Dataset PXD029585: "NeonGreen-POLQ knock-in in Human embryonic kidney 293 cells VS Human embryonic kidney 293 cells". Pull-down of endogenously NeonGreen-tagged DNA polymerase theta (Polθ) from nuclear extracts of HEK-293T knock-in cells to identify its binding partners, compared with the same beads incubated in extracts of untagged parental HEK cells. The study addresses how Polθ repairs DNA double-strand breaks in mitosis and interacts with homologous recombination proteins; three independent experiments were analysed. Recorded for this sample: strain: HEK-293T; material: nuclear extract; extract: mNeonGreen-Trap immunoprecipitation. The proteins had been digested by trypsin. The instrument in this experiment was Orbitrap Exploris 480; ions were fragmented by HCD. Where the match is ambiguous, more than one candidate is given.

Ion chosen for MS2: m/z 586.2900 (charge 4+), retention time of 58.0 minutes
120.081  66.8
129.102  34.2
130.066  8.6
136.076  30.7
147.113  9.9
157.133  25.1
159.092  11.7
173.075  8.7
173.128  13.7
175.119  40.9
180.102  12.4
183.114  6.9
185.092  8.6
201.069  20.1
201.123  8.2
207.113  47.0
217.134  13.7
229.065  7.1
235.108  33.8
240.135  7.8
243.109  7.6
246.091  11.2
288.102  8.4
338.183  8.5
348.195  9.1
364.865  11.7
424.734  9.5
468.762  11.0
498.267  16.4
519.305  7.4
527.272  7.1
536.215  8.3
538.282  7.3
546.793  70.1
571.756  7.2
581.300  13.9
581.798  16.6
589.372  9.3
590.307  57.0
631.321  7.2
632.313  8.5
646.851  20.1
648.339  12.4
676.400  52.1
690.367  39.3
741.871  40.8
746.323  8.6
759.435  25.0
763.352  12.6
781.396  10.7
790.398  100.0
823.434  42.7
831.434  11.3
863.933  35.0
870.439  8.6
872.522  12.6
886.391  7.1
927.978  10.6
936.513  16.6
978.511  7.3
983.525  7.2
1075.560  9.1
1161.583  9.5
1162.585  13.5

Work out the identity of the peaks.
immonium F = 120.08, internal PC-28 = 173.08, internal SI-28 = 173.13, y1 = 175.12, internal SI-18 = 183.11, internal SP = 185.09, internal PC = 201.07, internal SI = 201.12, internal FS-28 = 207.11, b2-17 = 229.07, internal FS = 235.11, internal NQ = 243.11, b2 = 246.09, internal PCS = 288.10, y9(3+) = 364.87, y7(2+) = 424.73, y8(2+) = 498.27, y14(3+) = 527.27, y9-17(2+) = 538.28, y9(2+) = 546.79, y10-18(2+) = 581.30, y10-18(2+) isotope = 581.80, y10(2+) = 590.31, y5-17 = 631.32, y11(2+) = 646.85, y5 = 648.34, y12(2+) = 690.37, y13(2+) = 741.87, b6-17 = 746.32, b6 = 763.35, y14-18(2+) = 781.40, y14(2+) = 790.40, y7-17 = 831.43, y15(2+) = 863.93, y16(2+) = 927.98, y9-17 = 1075.56, y10-17 = 1162.59

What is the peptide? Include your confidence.
  MNNQKFPCSISPFSIESTRR (0.99)

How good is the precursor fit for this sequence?
Theoretical m/z 586.2900; mass error +0.1 ppm.